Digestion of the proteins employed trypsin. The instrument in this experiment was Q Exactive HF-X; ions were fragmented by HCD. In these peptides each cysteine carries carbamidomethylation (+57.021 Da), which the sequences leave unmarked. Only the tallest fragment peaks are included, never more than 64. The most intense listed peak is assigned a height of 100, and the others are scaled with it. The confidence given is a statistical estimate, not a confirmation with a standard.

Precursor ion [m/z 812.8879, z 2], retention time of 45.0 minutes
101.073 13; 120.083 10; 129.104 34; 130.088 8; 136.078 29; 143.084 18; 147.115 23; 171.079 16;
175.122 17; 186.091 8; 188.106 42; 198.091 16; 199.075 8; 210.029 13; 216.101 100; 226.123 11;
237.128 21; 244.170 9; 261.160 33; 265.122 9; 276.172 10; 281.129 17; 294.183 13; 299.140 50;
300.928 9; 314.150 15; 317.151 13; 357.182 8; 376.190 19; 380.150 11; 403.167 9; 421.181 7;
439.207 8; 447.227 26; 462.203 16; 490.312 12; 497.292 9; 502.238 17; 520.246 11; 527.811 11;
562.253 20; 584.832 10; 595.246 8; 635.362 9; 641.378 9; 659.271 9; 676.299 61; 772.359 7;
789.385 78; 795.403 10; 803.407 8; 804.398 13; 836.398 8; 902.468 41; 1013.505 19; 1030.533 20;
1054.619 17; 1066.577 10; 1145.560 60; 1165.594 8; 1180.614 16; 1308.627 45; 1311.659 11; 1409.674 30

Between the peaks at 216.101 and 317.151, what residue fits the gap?
The peaks are 101.050 apart, matching threonine (T) with residue mass 101.048.

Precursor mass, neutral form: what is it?
1623.761 Da, the result of (m/z minus 1.00728) times 2.

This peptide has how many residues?
14 residues.

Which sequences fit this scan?
NTTYDQLLNDADNK
Estimated confidence: secure
Close rivals: nothing close

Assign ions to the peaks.
* 101.073 = immonium Q
* 129.104 = y1-H2O
* 130.088 = y1-NH3
* 136.078 = immonium Y
* 147.115 = y1
* 188.106 = a2
* 198.091 = b2-H2O
* 199.075 = b2-NH3
* 216.101 = b2
* 237.128 = int. TY-CO
* 261.160 = y2
* 265.122 = int. TY
* 299.140 = b3-H2O
* 317.151 = b3
* 357.182 = int. DQL
* 376.190 = y3
* 380.150 = int. TYD
* 447.227 = y4
* 462.203 = b4-H2O
* 520.246 = int. YDQL
* 562.253 = y5
* 595.246 = b5
* 659.271 = y6-NH3
* 676.299 = y6
* 772.359 = y7-NH3
* 789.385 = y7
* 836.398 = b7
* 902.468 = y8
* 1013.505 = y9-NH3
* 1030.533 = y9
* 1145.560 = y10
* 1308.627 = y11
* 1409.674 = y12

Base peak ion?
m/z 216.101 is assigned as b2, that is, the first 2 residues (NT), charge 1+.

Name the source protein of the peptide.
Peptide ABC transporter substrate-binding protein (CNY62_02685, A0A1D2LUF9, Brochothrix thermosphacta), residues 474 to 487 (not unique: other genes encoding it, 1).

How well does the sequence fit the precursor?
Referenced to the computed m/z of 812.8761, the error is +14.5 ppm.